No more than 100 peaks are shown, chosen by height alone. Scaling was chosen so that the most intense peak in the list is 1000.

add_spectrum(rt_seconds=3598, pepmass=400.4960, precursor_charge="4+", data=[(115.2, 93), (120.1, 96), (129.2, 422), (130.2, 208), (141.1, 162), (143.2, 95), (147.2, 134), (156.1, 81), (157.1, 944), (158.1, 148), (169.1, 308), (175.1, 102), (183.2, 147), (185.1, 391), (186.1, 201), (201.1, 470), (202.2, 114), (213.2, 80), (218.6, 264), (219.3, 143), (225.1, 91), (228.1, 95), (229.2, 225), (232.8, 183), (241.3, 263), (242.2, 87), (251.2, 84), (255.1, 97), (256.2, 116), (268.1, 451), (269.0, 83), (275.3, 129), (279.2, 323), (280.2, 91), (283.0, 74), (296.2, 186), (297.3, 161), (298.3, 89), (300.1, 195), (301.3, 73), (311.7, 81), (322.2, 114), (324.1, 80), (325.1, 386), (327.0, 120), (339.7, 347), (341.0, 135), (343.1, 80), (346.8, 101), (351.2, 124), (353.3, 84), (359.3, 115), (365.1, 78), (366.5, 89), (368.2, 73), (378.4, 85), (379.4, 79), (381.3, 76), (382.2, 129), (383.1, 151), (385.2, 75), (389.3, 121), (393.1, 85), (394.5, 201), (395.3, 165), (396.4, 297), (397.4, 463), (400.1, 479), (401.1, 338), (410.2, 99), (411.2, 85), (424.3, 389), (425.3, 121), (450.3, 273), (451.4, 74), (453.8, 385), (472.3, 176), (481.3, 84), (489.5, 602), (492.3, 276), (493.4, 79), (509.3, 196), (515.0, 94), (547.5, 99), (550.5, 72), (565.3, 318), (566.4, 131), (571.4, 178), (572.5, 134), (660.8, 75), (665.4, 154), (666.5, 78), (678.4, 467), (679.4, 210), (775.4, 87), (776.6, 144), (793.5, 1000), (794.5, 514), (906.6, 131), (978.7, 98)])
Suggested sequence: LKPAVIALDIDRFK (0.99)
Chemical formula: C75H127N19O19
Backbone bonds with an ion: 9 of 13
Order not shown by the fragments: L1-A4, R12-F13
Fragment annotation: 120.1 is imm. F | 129.2 is y1-H2O | 147.2 is y1 | 311.7 is b6++ | 339.7 is y5++ | 396.4 is prec-H2O++++ | 397.4 is y10+++ or y6++ | 410.2 is b4 | 450.3 is y3 | 451.4 is y3 isotope | 453.8 is y7++ | 489.5 is y8++ | 492.3 is b5-NH3 | 493.4 is b5-NH3 isotope | 509.3 is b5 | 565.3 is y4 | 566.4 is y4 isotope | 678.4 is y5 | 775.4 is y6-H2O | 793.5 is y6 | 794.5 is y6 isotope | 906.6 is y7

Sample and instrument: The specimen is from Methylorubrum extorquens PA1. The digestion used trypsin. Spectra were acquired by HCD fragmentation; the instrument was Orbitrap Fusion. Fragment masses are of low resolution, good to about 0.5 m/z.